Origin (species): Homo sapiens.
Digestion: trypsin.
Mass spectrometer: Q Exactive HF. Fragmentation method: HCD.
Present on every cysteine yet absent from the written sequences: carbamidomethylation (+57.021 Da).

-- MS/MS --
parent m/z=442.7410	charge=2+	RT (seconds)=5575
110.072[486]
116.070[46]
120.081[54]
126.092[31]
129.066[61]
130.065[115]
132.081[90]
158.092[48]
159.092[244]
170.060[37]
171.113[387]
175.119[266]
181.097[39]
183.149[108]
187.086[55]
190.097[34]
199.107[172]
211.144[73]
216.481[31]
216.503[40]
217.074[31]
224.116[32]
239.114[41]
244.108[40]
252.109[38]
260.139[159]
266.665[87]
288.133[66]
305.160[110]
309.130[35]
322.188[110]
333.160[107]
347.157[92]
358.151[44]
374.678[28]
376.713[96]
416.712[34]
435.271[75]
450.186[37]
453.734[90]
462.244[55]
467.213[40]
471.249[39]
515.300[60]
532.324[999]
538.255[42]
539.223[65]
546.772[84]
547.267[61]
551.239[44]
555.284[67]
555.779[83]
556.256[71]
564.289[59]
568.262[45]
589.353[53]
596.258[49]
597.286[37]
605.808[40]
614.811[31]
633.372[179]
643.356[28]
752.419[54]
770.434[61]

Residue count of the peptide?
7 amino acid residues.

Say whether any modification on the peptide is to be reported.
No.

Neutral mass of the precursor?
883.467 Da, obtained as 2 × (m/z − 1.00728).

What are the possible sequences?
NHTPIFR
Confidence: 0.99
Not ruled out: none found

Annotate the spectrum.
532.324 y4+
110.072 imm. H
171.113 internal-TP-CO
175.119 y1+
633.372 y5+
199.107 internal-TP
305.160 y2-NH3+
322.188 y2+
183.149 internal-PI-CO
376.713 y6-H2O++
266.665 y4++
435.271 y3+
211.144 internal-PI
770.434 y6+
515.300 y4-NH3+
752.419 y6-H2O+
120.081 imm. F
158.092 y1-NH3+
239.114 internal-HT
181.097 internal-TP-H2O
252.109 b2+
224.116 a2+

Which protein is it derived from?
Aspartate aminotransferase, mitochondrial (GOT2, P00505), residues 164 to 170.

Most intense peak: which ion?
m/z 532.324 is identified as y4+, representing the last 4 residues (PIFR), charge 1+.

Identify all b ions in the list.
b2.